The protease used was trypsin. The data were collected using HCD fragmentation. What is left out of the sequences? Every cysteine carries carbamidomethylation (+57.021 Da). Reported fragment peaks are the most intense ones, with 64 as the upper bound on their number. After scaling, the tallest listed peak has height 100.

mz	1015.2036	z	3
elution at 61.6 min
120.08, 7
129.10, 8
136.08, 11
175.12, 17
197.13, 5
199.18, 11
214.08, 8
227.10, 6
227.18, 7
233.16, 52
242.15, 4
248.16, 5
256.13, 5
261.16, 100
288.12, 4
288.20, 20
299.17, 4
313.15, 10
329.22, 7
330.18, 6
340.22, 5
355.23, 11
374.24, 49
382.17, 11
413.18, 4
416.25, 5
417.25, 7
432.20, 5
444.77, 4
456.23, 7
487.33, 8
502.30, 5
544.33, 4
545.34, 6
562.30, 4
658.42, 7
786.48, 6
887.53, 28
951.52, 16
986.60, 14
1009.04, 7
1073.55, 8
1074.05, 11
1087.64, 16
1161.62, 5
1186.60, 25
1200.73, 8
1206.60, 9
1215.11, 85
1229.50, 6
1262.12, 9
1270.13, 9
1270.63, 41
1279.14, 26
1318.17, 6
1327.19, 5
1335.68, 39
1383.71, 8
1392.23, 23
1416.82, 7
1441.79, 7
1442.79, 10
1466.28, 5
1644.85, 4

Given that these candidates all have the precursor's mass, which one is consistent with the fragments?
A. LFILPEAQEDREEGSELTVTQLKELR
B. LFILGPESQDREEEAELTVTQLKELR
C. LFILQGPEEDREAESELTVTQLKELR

Answer: C

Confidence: 99%
Fragment ions: immonium F = 120.08; y1+ = 175.12; internal IL-CO = 199.18; internal PE = 227.10; internal IL = 227.18; a2+ = 233.16; internal LQ = 242.15; b2+ = 261.16; internal AES = 288.12; y2+ = 288.20; internal LQG = 299.17; internal ILQ = 355.23; b3+ = 374.24; y3+ = 417.25; b4+ = 487.33; internal FILQ = 502.30; y9++ = 544.33; y4+ = 545.34; y5+ = 658.42; y6+ = 786.48; y7+ = 887.53; y16++ = 951.52; y8+ = 986.60; y17++ = 1009.04; y18++ = 1073.55; y18++ isotope = 1074.05; y9+ = 1087.64; y20++ = 1186.60; y10+ = 1200.73; y21-NH3++ = 1206.60; y21++ = 1215.11; y22-H2O++ = 1270.13; y22-NH3++ = 1270.63; y22++ = 1279.14; y23++ = 1335.68; y24-NH3++ = 1383.71; y24++ = 1392.23; y12+ = 1416.82